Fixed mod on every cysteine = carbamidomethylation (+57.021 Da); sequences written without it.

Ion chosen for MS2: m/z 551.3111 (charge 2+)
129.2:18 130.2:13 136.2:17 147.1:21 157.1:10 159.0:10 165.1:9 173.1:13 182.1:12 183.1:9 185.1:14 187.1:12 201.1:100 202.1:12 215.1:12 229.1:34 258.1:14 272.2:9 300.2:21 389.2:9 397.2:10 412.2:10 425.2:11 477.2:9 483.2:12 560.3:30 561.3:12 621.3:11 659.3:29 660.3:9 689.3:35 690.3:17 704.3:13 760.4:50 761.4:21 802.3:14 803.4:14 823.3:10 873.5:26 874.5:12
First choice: DILTVGNIEK (confident)
Elemental formula: C48H84N12O17 | Backbone bonds with an ion: 6 of 9 | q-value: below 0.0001 | Protein: LOG family protein (Tery_0447, Q119B8) | Protein positions: 293-302 | Taxon: Trichodesmium erythraeum
Ion assignments:
  147.1 y1
  201.1 a2
  229.1 b2
  258.1 y2-H2O
  389.2 y3
  425.2 b4-H2O
  560.3 y5
  561.3 y5 13C
  659.3 y6
  660.3 y6 13C
  760.4 y7
  761.4 y7 13C
  873.5 y8
  874.5 y8 13C

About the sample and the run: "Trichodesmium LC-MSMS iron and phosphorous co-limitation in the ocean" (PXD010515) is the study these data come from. The biological material was derived from Trichodesmium erythraeum IMS101. The sample: strain: IMS101. Peptides were produced with trypsin as the protease. Acquisition instrument: Orbitrap Fusion. MS2 resolution: low (0.5 m/z tolerance).